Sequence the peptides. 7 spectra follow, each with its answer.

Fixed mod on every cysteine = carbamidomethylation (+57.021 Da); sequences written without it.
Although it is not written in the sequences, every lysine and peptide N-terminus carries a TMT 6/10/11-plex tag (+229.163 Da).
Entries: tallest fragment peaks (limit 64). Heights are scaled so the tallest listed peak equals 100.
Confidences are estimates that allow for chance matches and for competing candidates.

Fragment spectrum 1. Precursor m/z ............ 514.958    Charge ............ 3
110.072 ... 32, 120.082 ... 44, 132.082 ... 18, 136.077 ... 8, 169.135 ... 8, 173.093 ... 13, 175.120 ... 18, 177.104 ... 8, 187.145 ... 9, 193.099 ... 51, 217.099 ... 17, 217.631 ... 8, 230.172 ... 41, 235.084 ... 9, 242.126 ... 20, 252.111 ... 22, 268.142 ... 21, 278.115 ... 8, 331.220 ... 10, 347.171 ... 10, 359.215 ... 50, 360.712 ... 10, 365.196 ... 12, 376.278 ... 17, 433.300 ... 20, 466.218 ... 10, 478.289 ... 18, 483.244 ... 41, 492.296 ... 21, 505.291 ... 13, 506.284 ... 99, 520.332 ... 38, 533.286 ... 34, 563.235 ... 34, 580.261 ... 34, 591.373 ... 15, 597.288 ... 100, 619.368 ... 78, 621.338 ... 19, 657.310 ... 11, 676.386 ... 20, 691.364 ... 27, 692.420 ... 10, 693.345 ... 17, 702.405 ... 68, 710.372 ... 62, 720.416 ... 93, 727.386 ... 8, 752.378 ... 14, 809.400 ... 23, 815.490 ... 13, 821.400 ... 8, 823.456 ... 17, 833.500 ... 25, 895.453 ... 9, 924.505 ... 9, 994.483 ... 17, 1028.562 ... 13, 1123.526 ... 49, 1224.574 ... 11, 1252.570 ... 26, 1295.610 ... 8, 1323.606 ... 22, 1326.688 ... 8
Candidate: EFLTLLNHNRG
Reliability: 0.99
Share of listed intensity explained: 58%; Backbone bonds with an ion: 7 of 10; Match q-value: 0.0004; Source protein: GTP cyclohydrolase I (folE, Q0JZS5)
Fragment assignments: immonium H 110.07 | immonium F 120.08 | tag ion 230.17 | y4++ 242.13 | NH internal 252.11 | a1 331.22 | b1 359.22 | LNH internal 365.20 | y4-NH3 466.22 | a2 478.29 | y4 483.24 | b2 506.28 | y5-NH3 580.26 | a3 591.37 | y5 597.29 | b3 619.37 | a4 692.42 | y6-NH3 693.35 | b4-H2O 702.41 | y6 710.37 | b4 720.42 | b5-H2O 815.49 | y7 823.46 | b5 833.50 | y8 924.51

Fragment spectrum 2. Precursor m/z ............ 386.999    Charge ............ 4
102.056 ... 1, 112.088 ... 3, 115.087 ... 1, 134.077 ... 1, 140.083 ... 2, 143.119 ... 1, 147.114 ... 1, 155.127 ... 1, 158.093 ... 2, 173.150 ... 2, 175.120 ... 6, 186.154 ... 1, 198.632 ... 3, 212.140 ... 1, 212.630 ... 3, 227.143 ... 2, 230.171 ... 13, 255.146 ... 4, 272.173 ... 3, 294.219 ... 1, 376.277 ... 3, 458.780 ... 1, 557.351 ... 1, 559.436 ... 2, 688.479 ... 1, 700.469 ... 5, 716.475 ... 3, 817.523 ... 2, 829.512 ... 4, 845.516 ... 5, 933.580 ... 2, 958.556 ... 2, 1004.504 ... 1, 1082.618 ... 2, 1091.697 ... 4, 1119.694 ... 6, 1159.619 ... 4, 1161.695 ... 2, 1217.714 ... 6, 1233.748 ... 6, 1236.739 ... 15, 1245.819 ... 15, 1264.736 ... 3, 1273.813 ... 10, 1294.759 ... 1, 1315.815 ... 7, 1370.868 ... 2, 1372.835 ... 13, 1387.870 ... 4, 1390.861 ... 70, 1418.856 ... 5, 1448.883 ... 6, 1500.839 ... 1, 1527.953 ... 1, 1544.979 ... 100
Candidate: KEEAKPR
Reliability: 0.90
Share of listed intensity explained: 50%; Backbone bonds with an ion: 6 of 6; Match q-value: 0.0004; Source protein: Ribonuclease E (cafA2, Q0K8K8)
Fragment assignments: immonium E 102.06 | immonium R-NH3 112.09 | y1-NH3 158.09 | y1 175.12 | tag ion 230.17 | y2-NH3 255.15 | y2 272.17 | b1++ 294.22 | b4++ 458.78 | a1 559.44 | a2 688.48 | y4 700.47 | b2 716.48 | a3 817.52 | y5 829.51 | b3 845.52 | y6 958.56 | a5 1245.82 | b5 1273.81 | b6 1370.87 | precursor 1544.98

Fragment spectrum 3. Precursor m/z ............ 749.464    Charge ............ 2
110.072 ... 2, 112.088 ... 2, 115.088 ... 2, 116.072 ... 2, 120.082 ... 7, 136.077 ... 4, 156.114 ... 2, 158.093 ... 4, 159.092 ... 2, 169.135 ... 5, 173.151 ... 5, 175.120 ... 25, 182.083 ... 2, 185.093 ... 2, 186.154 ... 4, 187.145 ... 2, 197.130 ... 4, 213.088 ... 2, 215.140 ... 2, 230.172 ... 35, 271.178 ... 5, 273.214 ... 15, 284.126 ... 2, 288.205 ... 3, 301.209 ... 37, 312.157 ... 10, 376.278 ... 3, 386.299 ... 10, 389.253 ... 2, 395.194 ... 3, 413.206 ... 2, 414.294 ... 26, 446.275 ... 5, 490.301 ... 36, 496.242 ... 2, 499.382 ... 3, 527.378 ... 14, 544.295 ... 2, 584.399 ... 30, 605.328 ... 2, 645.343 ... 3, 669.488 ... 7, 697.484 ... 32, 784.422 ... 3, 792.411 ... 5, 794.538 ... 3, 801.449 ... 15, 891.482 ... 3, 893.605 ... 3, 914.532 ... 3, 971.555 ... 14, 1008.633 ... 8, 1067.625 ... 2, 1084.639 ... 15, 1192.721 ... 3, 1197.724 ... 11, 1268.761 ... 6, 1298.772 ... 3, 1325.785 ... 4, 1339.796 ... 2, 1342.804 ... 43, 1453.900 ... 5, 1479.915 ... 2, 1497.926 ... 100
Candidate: AILGLPVDTTLR
Reliability: 0.99
Share of listed intensity explained: 79%; Backbone bonds with an ion: 11 of 11; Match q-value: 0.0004; Source protein: Formate-dependent phosphoribosylglycinamide formyltransferase (purT, Q0KAH8)
Fragment assignments: immonium R-NH3 112.09 | y1-NH3 158.09 | PV-CO internal 169.14 | y1 175.12 | TL-CO internal 187.15 | PV internal 197.13 | TL internal 215.14 | tag ion 230.17 | y2-NH3 271.18 | a1 273.21 | y2 288.21 | b1 301.21 | PVD internal 312.16 | a2 386.30 | y3 389.25 | PVDT internal 413.21 | b2 414.29 | y4 490.30 | a3 499.38 | b3 527.38 | b4 584.40 | y5 605.33 | a5 669.49 | b5 697.48 | y7-NH3 784.42 | b6 794.54 | y7 801.45 | b7 893.61 | y8 914.53 | y9 971.56 | b8 1008.63 | y10 1084.64 | b10-H2O 1192.72 | y11 1197.72 | precursor 1497.93

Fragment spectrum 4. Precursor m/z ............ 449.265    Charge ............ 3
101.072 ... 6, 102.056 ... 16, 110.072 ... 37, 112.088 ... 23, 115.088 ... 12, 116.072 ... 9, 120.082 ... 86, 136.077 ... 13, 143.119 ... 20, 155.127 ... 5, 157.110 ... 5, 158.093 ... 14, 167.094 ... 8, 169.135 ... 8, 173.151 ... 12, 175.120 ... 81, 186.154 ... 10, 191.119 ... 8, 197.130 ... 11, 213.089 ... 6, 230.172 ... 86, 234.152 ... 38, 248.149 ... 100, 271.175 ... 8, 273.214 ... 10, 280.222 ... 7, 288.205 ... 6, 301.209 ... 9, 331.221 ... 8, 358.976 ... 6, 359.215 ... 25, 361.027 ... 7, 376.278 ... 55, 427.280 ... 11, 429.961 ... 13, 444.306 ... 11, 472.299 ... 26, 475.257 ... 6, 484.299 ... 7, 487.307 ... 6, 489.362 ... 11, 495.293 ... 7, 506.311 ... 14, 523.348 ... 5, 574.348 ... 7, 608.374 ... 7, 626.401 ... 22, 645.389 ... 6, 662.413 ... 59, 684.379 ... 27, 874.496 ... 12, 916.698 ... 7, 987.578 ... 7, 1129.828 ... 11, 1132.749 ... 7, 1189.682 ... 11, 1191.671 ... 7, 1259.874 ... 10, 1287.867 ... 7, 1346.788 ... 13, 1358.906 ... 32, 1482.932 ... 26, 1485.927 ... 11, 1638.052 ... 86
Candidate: ELPDAFLRR
Reliability: 0.99
Share of listed intensity explained: 41%; Backbone bonds with an ion: 6 of 8; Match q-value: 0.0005; Source protein: MoxR family ATPase (H16_A1118, Q0KCL2)
Fragment assignments: immonium E 102.06 | immonium R-NH3 112.09 | immonium F 120.08 | y1-H2O 157.11 | y1-NH3 158.09 | y1 175.12 | tag ion 230.17 | y2 331.22 | b1 359.22 | y3-NH3 427.28 | y3 444.31 | b2 472.30 | y4-NH3 574.35 | y5-NH3 645.39 | y5 662.41 | b4 684.38 | y7 874.50 | y8 987.58

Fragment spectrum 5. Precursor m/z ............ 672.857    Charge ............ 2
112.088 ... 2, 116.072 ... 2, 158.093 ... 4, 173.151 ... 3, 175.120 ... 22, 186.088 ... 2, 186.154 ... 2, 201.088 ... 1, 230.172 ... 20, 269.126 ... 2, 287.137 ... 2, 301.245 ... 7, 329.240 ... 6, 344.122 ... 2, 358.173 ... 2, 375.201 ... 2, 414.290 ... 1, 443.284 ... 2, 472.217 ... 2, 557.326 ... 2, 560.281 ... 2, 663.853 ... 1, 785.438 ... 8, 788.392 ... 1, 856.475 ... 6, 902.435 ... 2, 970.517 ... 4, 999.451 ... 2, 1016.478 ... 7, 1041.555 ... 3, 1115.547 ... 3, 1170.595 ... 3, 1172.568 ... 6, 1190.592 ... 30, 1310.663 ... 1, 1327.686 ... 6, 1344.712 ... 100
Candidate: VNNDLANAER
Reliability: 0.99
Share of listed intensity explained: 78%; Backbone bonds with an ion: 8 of 9; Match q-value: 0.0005; Source protein: Lon protease (lon, Q0KBK2)
Fragment assignments: immonium R-NH3 112.09 | y1-NH3 158.09 | y1 175.12 | tag ion 230.17 | y2-NH3 287.14 | a1 301.25 | b1 329.24 | NND internal 344.12 | y3-NH3 358.17 | y3 375.20 | b2 443.28 | y4-NH3 472.22 | b3 557.33 | y5 560.28 | precursor-H2O++ 663.85 | b5 785.44 | y7 788.39 | b6 856.48 | y8 902.44 | b7 970.52 | y9-NH3 999.45 | y9 1016.48 | b8 1041.56 | b9 1170.60 | precursor 1344.71

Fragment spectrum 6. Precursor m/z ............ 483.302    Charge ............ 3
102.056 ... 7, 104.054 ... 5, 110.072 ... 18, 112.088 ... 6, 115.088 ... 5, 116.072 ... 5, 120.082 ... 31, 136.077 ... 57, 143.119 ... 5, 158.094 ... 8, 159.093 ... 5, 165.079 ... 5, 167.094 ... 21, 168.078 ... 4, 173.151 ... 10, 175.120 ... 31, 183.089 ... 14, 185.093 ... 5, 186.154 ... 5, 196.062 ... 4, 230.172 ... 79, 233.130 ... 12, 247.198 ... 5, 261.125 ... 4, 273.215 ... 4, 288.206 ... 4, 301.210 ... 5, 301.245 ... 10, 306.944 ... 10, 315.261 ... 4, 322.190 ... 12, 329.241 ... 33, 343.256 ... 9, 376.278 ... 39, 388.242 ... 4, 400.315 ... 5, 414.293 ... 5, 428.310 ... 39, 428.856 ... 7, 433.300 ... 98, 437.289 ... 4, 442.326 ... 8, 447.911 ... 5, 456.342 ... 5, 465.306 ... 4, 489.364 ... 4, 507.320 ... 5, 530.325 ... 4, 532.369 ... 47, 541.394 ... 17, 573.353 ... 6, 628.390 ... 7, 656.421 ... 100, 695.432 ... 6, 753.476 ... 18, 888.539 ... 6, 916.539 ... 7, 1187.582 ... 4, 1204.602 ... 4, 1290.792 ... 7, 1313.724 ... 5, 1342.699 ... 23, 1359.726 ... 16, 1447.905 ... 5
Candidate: VVIDPYVGK
Reliability: 0.99
Share of listed intensity explained: 61%; Backbone bonds with an ion: 8 of 8; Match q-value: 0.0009; Source protein: Elongation factor G (H16_B1911, Q0JZY1)
Fragment assignments: immonium Y 136.08 | tag ion 230.17 | PY-CO internal 233.13 | PY internal 261.13 | a1 301.25 | b1 329.24 | y1 376.28 | a2 400.32 | b2 428.31 | y2 433.30 | y3 532.37 | b3 541.39 | b4 656.42 | y4 695.43 | b5 753.48 | a6 888.54 | b6 916.54 | precursor 1447.91

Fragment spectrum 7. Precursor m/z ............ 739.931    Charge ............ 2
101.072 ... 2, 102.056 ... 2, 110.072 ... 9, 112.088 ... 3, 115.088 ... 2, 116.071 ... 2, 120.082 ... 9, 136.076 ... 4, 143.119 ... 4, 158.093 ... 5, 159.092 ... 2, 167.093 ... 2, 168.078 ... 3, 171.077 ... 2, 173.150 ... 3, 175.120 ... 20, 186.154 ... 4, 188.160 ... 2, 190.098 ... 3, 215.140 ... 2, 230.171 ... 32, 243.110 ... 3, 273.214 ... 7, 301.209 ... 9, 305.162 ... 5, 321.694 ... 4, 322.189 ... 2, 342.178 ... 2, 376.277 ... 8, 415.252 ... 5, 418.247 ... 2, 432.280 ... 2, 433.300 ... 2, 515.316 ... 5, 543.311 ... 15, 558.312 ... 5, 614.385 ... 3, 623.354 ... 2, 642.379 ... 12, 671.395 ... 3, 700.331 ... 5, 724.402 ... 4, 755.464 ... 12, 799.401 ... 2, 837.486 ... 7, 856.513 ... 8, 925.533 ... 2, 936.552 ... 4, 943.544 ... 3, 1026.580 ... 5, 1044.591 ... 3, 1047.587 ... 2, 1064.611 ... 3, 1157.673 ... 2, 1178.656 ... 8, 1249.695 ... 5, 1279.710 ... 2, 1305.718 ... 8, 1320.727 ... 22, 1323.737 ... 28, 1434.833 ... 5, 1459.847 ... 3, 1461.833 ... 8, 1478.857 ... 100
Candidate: ANQVLTSTLFR
Reliability: 0.99
Share of listed intensity explained: 65%; Backbone bonds with an ion: 10 of 10; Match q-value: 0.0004
Fragment assignments: immonium Q 101.07 | immonium R-NH3 112.09 | immonium F 120.08 | y1-NH3 158.09 | y1 175.12 | tag ion 230.17 | a1 273.21 | b1 301.21 | y2-NH3 305.16 | y2 322.19 | NQV internal 342.18 | b2 415.25 | y3-NH3 418.25 | a3 515.32 | b3 543.31 | a4 614.39 | y5 623.35 | b4 642.38 | y6 724.40 | b5 755.46 | y7 837.49 | b6 856.51 | b7-H2O 925.53 | y8 936.55 | b7 943.54 | b8-H2O 1026.58 | b8 1044.59 | y9-NH3 1047.59 | y9 1064.61 | b9 1157.67 | y10 1178.66 | precursor 1478.86

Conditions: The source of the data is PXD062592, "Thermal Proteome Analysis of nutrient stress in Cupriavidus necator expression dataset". This sample is of Cupriavidus necator H16 origin. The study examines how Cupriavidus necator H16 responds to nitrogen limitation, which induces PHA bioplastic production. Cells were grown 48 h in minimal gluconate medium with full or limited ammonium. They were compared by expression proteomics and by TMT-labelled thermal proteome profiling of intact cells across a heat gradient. Digestion was done with trypsin. These spectra were measured on Q Exactive. The peak lists were processed by MaxQuant, which moves fragments of known charge to their 1+ m/z.